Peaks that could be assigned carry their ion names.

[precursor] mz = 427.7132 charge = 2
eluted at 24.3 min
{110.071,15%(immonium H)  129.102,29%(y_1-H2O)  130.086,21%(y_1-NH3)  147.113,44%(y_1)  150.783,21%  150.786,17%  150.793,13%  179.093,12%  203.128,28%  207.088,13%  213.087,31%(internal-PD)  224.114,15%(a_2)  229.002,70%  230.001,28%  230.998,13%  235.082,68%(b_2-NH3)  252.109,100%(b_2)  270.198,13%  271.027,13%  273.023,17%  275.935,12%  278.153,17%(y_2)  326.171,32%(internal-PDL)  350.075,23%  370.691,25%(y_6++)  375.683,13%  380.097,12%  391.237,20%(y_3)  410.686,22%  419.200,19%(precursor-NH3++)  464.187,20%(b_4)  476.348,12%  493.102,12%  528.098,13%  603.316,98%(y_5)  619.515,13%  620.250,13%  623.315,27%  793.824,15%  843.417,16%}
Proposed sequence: NHPDLMK (confidence 99%)
Modifications: none
Formula: C36H59N11O11S
Mass error: +0.3 ppm
Explained intensity: 54%
Cleavages seen: 5 of 6
Protein match: glutamate synthase (ferredoxin) (CHLRE_12g514050v5, A0A2K3D3L7)
Position in protein: 407-413
Taxon: Chlamydomonas reinhardtii
Precursor neutral mass: 853.412 Da

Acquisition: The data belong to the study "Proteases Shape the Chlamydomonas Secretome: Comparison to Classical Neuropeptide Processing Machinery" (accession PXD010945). The sample derives from Chlamydomonas reinhardtii. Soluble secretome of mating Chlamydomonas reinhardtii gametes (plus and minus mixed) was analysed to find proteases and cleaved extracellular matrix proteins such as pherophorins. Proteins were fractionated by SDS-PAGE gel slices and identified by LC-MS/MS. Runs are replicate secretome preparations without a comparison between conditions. The sample: material: soluble secretome of mating gametes; extract: SDS-PAGE gel slice, tryptic digest. The protein sample was treated with trypsin for digestion. Which instrument? Orbitrap Fusion.